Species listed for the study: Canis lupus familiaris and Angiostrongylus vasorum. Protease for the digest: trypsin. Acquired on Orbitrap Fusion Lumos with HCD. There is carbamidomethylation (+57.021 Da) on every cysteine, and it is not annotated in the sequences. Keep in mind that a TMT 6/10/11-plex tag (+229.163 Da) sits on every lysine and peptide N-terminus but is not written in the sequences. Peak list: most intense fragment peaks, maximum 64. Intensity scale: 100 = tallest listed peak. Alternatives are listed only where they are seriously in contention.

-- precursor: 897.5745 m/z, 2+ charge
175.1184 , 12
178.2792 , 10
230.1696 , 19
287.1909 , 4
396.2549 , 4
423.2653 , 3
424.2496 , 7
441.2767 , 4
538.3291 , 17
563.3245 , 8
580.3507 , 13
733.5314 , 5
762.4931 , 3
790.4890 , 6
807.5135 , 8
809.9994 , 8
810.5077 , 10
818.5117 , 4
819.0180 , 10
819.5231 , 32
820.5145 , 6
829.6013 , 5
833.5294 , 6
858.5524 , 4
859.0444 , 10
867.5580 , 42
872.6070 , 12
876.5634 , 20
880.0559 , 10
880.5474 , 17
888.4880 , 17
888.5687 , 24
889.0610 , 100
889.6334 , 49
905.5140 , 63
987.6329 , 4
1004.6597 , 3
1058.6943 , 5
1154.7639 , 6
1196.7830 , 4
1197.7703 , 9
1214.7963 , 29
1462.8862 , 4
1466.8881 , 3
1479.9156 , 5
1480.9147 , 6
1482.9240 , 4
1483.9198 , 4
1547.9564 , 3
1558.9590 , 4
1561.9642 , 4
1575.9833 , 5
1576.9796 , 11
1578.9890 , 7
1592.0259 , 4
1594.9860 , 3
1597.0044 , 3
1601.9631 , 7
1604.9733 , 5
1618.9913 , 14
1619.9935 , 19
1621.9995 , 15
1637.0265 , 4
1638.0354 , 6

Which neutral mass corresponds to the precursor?
1793.134 Da, the result of (m/z minus 1.00728) times 2.

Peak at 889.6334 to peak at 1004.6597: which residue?
Gap 115.0263: aspartate (D), residue mass 115.0269.

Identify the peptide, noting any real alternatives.
GHRPLDKKR, probability 0.98

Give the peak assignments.
889.0610 (precursor-NH3++); 905.5140 (b6); 889.6334 (y3); 1214.7963 (y6); 888.5687 (precursor-H2O++); 230.1696 (tag ion); 888.4880 (b6-NH3); 580.3507 (b3); 175.1184 (y1); 872.6070 (y3-NH3); 1197.7703 (y6-NH3); 563.3245 (b3-NH3); 424.2496 (b2); 790.4890 (b5); 287.1909 (b1); 987.6329 (y4-NH3); 396.2549 (a2); 1196.7830 (y6-H2O); 762.4931 (a5); 1004.6597 (y4)

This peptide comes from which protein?
Fibrinogen beta chain (FGB, P02677, Canis lupus), residues 20 to 28; it is shared, with other genes numbering 2.

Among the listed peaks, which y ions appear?
y1, y3, y4 and y6.